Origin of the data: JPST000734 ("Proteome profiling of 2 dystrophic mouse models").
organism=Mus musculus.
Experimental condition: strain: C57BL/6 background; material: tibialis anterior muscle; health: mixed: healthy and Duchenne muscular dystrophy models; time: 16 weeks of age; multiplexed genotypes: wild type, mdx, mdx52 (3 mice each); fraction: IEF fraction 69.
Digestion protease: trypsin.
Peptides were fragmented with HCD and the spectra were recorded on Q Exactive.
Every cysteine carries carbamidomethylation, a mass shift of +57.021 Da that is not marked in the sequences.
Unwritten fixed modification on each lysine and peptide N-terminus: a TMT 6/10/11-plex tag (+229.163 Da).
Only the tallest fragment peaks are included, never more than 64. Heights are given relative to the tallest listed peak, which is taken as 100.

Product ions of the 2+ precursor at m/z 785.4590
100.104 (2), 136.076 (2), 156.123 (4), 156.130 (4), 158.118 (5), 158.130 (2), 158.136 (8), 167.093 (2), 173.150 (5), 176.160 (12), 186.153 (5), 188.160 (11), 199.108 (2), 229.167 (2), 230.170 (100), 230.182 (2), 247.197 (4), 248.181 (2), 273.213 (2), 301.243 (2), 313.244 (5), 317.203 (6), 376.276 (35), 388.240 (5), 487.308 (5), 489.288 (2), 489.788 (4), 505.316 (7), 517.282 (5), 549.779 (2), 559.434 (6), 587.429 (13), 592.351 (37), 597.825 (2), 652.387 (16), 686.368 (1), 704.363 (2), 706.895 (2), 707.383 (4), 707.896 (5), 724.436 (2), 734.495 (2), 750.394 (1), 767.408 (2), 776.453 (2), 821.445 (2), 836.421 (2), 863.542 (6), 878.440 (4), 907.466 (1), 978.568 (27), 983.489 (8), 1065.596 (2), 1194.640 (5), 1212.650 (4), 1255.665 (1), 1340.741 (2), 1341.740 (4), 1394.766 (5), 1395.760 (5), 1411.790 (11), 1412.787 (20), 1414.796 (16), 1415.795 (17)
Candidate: KFEDSEK [99%]
PTMs: only the fixed ones; Elemental formula: C62[13C]12H119N12[15N]3O21; Calculated mass: 1568.9019 Da; Error: +1.0 ppm; Matched intensity: 54%; Bonds covered: 6 of 6; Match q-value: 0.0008; Source protein: Signal recognition particle receptor subunit alpha (Srpra, Q9DBG7); Protein positions: 138-144; Taxon: Mus musculus; Order not fixed by the main ion series: none
Fragment ions:
100.104 2 none
136.076 2 none
156.123 4 none
156.130 4 none
158.118 5 none
158.130 2 none
158.136 8 none
167.093 2 none
173.150 5 none
176.160 12 none
186.153 5 none
188.160 11 none
199.108 2 none
229.167 2 none
230.170 100 whole tag
230.182 2 none
247.197 4 none
248.181 2 none
273.213 2 none
301.243 2 none
313.244 5 none
317.203 6 none
376.276 35 y1+
388.240 5 none
487.308 5 y2-H2O+
489.288 2 none
489.788 4 b4++
505.316 7 y2+
517.282 5 none
549.779 2 none
559.434 6 a1+
587.429 13 b1+
592.351 37 y3+
597.825 2 b6++
652.387 16 none
686.368 1 none
704.363 2 none
706.895 2 none
707.383 4 y4+
707.896 5 none
724.436 2 none
734.495 2 b2+
750.394 1 none
767.408 2 none
776.453 2 precursor-H2O++
821.445 2 none
836.421 2 y5+
863.542 6 b3+
878.440 4 none
907.466 1 none
978.568 27 b4+
983.489 8 y6+
1065.596 2 b5+
1194.640 5 b6+
1212.650 4 none
1255.665 1 none
1340.741 2 none
1341.740 4 none
1394.766 5 none
1395.760 5 none
1411.790 11 none
1412.787 20 none
1414.796 16 none
1415.795 17 none